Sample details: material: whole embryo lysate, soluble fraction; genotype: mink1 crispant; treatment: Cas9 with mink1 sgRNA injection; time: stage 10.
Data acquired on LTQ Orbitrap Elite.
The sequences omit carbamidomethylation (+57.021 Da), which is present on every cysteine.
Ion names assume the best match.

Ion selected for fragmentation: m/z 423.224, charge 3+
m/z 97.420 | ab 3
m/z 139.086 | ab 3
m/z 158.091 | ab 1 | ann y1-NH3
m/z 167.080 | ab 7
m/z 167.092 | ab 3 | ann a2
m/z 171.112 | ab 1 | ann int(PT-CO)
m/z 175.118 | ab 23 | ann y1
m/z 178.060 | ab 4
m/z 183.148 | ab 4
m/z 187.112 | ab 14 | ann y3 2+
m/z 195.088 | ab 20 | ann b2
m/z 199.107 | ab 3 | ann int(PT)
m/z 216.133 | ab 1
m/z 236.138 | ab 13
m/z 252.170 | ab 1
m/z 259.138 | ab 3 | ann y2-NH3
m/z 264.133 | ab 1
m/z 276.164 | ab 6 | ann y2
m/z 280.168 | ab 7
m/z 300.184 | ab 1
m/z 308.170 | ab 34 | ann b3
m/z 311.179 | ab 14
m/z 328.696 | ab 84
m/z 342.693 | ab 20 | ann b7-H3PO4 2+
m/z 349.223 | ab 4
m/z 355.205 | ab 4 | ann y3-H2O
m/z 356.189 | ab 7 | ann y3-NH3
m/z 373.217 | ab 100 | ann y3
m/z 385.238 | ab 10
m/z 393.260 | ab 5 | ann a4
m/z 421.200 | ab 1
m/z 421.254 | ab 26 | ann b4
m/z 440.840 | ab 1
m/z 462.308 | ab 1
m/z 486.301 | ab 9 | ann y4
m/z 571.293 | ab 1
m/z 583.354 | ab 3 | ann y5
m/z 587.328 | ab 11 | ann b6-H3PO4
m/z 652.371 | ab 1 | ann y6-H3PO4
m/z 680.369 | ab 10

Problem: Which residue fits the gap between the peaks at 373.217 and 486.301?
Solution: Gap: 113.084 | Match: leucine or isoleucine (L/I) | Residue mass: 113.084

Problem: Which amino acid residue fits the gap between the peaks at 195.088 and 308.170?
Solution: Taking the difference yields 113.082, in agreement with leucine or isoleucine (L/I), residue mass 113.084.

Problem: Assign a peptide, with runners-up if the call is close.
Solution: GHLIPS(+79.97)PLPTR
Confidence in the match: 0.99

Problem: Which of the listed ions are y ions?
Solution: y1, y2, y3, y4 and y5.

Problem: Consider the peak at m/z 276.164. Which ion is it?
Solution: Ion: y2. m/z: 276.164. Corresponds to the last 2 residues (TR), charge 1+.